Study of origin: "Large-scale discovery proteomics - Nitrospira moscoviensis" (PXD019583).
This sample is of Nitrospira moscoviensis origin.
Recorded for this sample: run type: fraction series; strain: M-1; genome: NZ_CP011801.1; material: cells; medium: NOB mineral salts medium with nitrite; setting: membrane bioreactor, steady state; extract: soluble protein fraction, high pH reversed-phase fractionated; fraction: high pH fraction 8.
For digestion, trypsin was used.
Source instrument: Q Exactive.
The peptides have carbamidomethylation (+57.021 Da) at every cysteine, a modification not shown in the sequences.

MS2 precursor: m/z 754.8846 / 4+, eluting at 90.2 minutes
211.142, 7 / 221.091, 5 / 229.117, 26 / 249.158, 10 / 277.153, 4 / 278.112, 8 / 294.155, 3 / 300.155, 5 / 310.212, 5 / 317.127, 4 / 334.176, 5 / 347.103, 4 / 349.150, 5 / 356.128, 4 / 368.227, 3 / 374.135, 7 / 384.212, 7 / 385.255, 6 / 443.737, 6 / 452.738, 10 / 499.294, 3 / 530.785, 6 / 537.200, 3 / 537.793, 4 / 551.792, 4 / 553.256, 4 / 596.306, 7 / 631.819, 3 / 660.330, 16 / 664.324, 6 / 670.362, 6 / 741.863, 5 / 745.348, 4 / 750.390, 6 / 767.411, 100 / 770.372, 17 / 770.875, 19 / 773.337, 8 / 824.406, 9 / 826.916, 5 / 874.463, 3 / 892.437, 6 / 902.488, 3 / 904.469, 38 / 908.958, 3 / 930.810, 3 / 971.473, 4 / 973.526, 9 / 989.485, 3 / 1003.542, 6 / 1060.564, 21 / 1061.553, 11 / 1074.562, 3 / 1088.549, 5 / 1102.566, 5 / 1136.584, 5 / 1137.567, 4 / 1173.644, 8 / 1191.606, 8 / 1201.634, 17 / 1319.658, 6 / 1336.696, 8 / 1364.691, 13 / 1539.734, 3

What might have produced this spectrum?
{"LDACYIRPLVYIGYGAMGVHPGNNPIR": 0.99}

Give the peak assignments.
385.255 [y3]; 499.294 [y4]; 670.362 [y6]; 767.411 [y7]; 384.212 [y7^2]; 904.469 [y8]; 452.738 [y8^2]; 1003.542 [y9]; 1060.564 [y10]; 530.785 [y10^2]; 1191.606 [y11]; 596.306 [y11^2]; 631.819 [y12^2]; 1319.658 [y13]; 660.330 [y13^2]; 741.863 [y14^2]; 1539.734 [y15]; 770.372 [y15^2]; 826.916 [y16^2]; 229.117 [b2]; 300.155 [b3]; 892.437 [b7]; 989.485 [b8]; 1102.566 [b9]; 551.792 [b9^2]; 1201.634 [b10]; 1364.691 [b11]; 368.227 [y3-NH3]; 971.473 [b8-H2O]; 1173.644 [a10]; 1336.696 [a11]; 750.390 [parent-H2O^4]; 211.142 [internal PL]; 221.091 [internal GY]; 249.158 [internal YI-CO]; 277.153 [internal YI]; 278.112 [internal GYG]; 294.155 [internal GVH]; 310.212 [internal PLV]; 317.127 [internal GAMG]; 334.176 [internal YIG]; 347.103 [internal DAC]; 349.150 [internal GYGA]; 770.875 [y15^2 13C]

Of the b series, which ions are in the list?
b2, b3, b7, b8, b9, b10 and b11.

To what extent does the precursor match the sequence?
Compared with the calculated m/z (754.8876), the error amounts to -3.9 ppm.

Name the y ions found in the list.
y3, y4, y6, y7, y8, y9, y10, y11, y12, y13, y14, y15 and y16.